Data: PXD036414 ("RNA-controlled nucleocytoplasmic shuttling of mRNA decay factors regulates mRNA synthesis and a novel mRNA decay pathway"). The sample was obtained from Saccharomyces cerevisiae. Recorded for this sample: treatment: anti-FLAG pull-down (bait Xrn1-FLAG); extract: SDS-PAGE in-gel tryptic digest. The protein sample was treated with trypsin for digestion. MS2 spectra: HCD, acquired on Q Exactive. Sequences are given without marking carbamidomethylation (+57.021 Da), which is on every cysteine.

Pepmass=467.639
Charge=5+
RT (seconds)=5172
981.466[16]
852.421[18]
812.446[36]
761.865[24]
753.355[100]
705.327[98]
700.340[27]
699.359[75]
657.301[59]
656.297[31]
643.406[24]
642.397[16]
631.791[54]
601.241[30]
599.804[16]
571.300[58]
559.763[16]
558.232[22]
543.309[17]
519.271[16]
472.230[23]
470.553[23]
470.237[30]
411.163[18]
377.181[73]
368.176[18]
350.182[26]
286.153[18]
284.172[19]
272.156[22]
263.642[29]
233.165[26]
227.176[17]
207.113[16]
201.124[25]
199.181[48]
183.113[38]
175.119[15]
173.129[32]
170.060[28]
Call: WREVQIIFSGHEVPGEGEHK, very high, 99%
Molecular formula: C105H156N30O31 | Matched intensity: 67% | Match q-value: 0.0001 | Source protein: 5'-3' exoribonuclease 1 (XRN1, P22147) | Observed mass: 2333.159 Da | Residues whose order the peaks leave open: W1-E3, S9-G10, G15-E16, H19-K20
Annotation:
mz,ion
284.172,y2
207.113,y3^2
470.237,y4
656.297,y6
753.355,y7
377.181,y7^2
852.421,y8
981.466,y9
559.763,y10^2
631.791,y12^2
705.327,y13^2
470.553,y13^3
761.865,y14^2
472.230,b3
571.300,b4
286.153,b4^2
699.359,b5
350.182,b5^2
812.446,b6
368.176,y7-18^2
543.309,a4
199.181,int II-28
227.176,int II
411.163,int SGHE